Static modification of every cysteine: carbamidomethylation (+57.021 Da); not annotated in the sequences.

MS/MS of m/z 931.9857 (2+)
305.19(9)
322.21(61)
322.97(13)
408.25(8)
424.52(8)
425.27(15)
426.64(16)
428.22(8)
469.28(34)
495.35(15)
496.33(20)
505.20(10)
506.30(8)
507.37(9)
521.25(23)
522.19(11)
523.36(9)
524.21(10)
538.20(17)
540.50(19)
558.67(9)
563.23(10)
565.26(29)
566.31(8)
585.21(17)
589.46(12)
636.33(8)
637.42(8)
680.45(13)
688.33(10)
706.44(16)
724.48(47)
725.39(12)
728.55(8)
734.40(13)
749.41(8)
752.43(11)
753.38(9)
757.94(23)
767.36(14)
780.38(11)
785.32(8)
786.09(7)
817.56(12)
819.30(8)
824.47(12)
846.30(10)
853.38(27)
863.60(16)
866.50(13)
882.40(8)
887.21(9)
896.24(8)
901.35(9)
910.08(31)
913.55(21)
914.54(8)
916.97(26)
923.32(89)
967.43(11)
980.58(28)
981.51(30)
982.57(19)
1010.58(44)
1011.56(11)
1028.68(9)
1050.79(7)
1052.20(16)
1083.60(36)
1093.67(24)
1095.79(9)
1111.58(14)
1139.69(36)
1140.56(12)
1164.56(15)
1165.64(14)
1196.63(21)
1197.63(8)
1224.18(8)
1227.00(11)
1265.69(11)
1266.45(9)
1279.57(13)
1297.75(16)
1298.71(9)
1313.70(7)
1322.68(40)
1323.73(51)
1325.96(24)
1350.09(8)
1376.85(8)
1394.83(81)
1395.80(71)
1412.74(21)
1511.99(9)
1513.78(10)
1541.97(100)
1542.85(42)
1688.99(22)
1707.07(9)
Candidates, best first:
  IAQRPTLTEESVSEFR	0.99
PTMs: none
Calculated monoisotopic mass: 1861.9534 Da
Precursor mass error: +1.9 ppm
Explained intensity: 50%
Protein's organism: Cutibacterium granulosum
Cleavage: one end was not made by the enzyme
Fragment assignments:
322.21,y2
538.20,y4
724.48,y6
853.38,y7
1083.60,y9
1196.63,y10
1297.75,y11
1394.83,y12
469.28,b4
780.38,b7
1010.58,b9
1139.69,b10
1325.96,b12
1412.74,b13
1541.97,b14
1688.99,b15
305.19,y2-NH3
521.25,y4-NH3
706.44,y6-H2O
1376.85,y12-H2O
863.60,b8-H2O
752.43,a7
923.32,prec-H2O^2+
522.19,y4-NH3 M+1
725.39,y6 M+1
1011.56,b9 M+1
1140.56,b10 M+1
1197.63,y10 M+1
1298.71,y11 M+1
1395.80,y12 M+1
1542.85,b14 M+1

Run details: Species: Cutibacterium granulosum DSM 20700. The digesting enzyme was trypsin. Instrument: Orbitrap Fusion Lumos, CID. Fragment tolerance: 0.5 m/z.